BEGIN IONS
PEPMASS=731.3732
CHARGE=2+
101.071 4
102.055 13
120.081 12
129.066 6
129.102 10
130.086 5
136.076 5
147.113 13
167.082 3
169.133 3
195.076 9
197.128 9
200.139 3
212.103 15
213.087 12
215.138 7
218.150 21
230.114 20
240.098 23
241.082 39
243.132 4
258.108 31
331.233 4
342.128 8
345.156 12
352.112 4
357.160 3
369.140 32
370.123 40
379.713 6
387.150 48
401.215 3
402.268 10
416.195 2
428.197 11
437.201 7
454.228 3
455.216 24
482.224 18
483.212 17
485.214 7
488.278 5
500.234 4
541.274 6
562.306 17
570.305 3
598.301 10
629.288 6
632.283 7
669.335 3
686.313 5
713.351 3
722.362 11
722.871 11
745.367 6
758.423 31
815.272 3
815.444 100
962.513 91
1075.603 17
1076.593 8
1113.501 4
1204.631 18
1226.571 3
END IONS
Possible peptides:
* QEEIFGPVC[+57.0215]AIAK [0.99]
Elemental formula: C65H104N16O20S; Theoretical neutral mass: 1460.7334 Da; Mass error: -1.0 ppm; Explained intensity: 80%; Cleavages seen: 10 of 12; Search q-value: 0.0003; Taxon: Verticillium dahliae; Observed mass: 1460.732 Da; Residues the ladder does not order: Q1-E2, P7-V8
Explained peaks:
101.07  a1
102.06  E immonium
120.08  F immonium
129.10  y1-H2O
130.09  y1-NH3
147.11  y1
169.13  PV-CO internal
197.13  PV internal
200.14  y2-H2O
215.14  EI-CO internal
218.15  y2
230.11  a2
240.10  b2-H2O
241.08  b2-NH3
243.13  EI internal
258.11  b2
331.23  y3
357.16  PVC[+57.0215] internal
369.14  b3-H2O
370.12  b3-NH3
379.71  y7++
387.15  b3
401.22  FGPV internal
402.27  y4
416.20  C[+57.0215]AIA internal
428.20  PVC[+57.0215]A internal
482.22  b4-H2O
483.21  b4-NH3
500.23  b4
562.31  y5
629.29  b5-H2O
686.31  b6-H2O
722.36  precursor-H2O++
758.42  y7
815.44  y8
962.51  y9
1075.60  y10
1113.50  b10-H2O
1204.63  y11

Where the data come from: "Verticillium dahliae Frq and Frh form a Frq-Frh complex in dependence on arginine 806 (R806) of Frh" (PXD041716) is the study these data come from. Sample species: Verticillium dahliae JR2. The sample: strain: JR2; material: mycelium; medium: simulated xylem medium; time: 2 days; extract: GFP pull-down eluate. Protease used: trypsin. Mass spectrometer used: Q Exactive HF. Note that fragments of known charge are reported as if singly charged.